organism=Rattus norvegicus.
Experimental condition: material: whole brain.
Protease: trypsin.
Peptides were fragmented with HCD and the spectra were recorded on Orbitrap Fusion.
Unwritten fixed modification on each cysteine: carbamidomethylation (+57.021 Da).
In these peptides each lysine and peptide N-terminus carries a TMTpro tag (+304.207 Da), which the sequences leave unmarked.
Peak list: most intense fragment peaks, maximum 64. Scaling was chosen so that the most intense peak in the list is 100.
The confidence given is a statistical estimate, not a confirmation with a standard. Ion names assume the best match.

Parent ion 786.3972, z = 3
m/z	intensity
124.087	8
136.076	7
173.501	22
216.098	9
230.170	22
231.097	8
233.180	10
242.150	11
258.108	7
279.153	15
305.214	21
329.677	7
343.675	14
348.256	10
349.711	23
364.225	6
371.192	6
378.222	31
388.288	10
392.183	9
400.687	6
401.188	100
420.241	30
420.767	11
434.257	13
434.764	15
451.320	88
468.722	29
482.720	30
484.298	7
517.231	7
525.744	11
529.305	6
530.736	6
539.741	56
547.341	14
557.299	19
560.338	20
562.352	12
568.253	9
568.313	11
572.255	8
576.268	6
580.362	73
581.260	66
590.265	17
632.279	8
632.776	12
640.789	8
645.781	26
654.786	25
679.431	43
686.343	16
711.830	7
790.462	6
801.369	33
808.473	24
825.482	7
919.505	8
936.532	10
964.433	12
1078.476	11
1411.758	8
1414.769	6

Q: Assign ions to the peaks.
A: {"y1 +K": 451.320, "y2 +E": 580.362, "y3 +V": 679.431, "y4 +E": 808.473, "y5 +Q": 936.532, "b1 +D": 420.241, "b2 +H": 557.299, "b2^2": 279.153, "b3 +E": 686.343, "b3^2": 343.675, "b4 +D": 801.369, "b4^2": 401.188, "b5 +Y": 964.433, "b5^2": 482.720, "b6 +N": 1078.476, "b6^2": 539.741, "b7^2 +T": 590.265, "b8^2 +E": 654.786, "y2-H2O": 562.352, "y4-H2O": 790.462, "y5-NH3": 919.505, "b4-H2O^2": 392.183, "b6-H2O^2": 530.736, "b7-H2O^2": 581.260, "b8-H2O^2": 645.781, "a2": 529.305, "int NT": 216.098, "int TE": 231.097, "int LQ": 242.150, "int QE": 258.108, "int ELQ": 371.192, "immonium Y": 136.076, "tag ion": 305.214}

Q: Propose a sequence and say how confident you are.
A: DHEDYNTELQEVEK
Reliability: 99%
Lower-ranked matches: nothing close

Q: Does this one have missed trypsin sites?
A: None.

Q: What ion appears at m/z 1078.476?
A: The peak at m/z 1078.476 is the ion b6, which here means the first 6 residues (DHEDYN), charge 1+.

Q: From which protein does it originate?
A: Spectrin repeat containing nuclear envelope protein 1 (Syne1, A0ABK0LEP2), residues 3911 to 3924 (shared; other genes: 1).

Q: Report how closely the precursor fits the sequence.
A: m/z calculated: 786.3966. Resulting error: +0.8 ppm.